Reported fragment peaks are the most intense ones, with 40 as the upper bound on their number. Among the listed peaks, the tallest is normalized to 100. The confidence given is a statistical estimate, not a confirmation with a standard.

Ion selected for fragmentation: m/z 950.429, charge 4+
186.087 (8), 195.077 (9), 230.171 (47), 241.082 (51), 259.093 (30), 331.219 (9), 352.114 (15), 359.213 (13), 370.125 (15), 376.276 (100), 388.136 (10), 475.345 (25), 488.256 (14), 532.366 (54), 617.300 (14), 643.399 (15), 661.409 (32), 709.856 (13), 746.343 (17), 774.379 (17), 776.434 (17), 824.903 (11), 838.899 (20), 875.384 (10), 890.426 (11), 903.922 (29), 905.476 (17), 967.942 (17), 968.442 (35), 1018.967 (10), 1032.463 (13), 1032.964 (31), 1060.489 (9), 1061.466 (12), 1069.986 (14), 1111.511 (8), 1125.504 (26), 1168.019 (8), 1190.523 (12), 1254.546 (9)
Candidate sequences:
1) (tmt)-EEEEEGEK(tmt)EEEEEGQEEEEEEDEGVK(tmt)	confident
Modified residues: a TMT 6/10/11-plex tag on the N-terminus, a TMT 6/10/11-plex tag on K8 and a TMT 6/10/11-plex tag on K26
Formula: C146[13C]12H243N32[15N]3O72
Intensity explained: 78%
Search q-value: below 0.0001
Source protein: Neurofilament medium polypeptide (Nefm, P08553)
Order not shown by the fragments: G6-K8, G14-E20
Annotation: 186.09: internal-GQ, 230.17: tag ion, 241.08: internal-EE-H2O, 259.09: internal-EE, 331.22: a(1)+, 359.21: b(1)+, 370.13: internal-EEE-H2O, 376.28: y(1)+, 388.14: internal-EEE, 475.35: y(2)+, 488.26: b(2)+, 532.37: y(3)+, 617.30: b(3)+, 643.40: y(4)-H2O+, 661.41: y(4)+, 709.86: b(8)++, 746.34: b(4)+, 774.38: b(9)++, 776.43: y(5)+, 838.90: b(10)++, 875.38: b(5)+, 905.48: y(6)+, 967.94: b(12)++, 968.44: b(12)++ M+1, 1032.46: b(13)++, 1032.96: b(13)++ M+1

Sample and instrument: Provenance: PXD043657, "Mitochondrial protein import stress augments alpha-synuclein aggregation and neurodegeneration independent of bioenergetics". The sample comes from Mus musculus. The sample: material: spinal cord, Triton X-100 insoluble fraction; extract: 0.5% Triton X-100 insoluble fraction. The protease here was trypsin. Source instrument: Orbitrap Fusion Lumos.